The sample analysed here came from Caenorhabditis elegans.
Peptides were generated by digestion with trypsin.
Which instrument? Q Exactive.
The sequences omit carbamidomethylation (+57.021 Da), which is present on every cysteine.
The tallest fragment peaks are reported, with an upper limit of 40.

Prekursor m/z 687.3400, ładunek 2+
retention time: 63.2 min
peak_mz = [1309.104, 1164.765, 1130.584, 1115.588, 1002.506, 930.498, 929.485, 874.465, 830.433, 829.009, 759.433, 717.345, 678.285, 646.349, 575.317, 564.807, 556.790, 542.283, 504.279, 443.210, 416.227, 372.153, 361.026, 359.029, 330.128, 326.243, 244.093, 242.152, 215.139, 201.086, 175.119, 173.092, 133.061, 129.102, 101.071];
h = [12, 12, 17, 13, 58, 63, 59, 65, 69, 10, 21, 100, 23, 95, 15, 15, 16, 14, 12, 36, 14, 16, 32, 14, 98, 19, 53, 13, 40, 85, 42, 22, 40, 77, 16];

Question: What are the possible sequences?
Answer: DQQQDIAAEVTR [99%]

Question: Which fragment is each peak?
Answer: 175.119 (y1), 504.279 (y4), 575.317 (y5), 646.349 (y6), 759.433 (y7), 874.465 (y8), 1130.584 (y10), 244.093 (b2), 372.153 (b3), 556.790 (y10-H2O++), 101.071 (imm Q)
Apparently also in the isolation window: AEEIVISGNFHR, 2+, precursor 686.35. Ions: 201.086 (b2), 330.128 (b3), 542.283 (b5), 717.345 (y6), 830.433 (y7)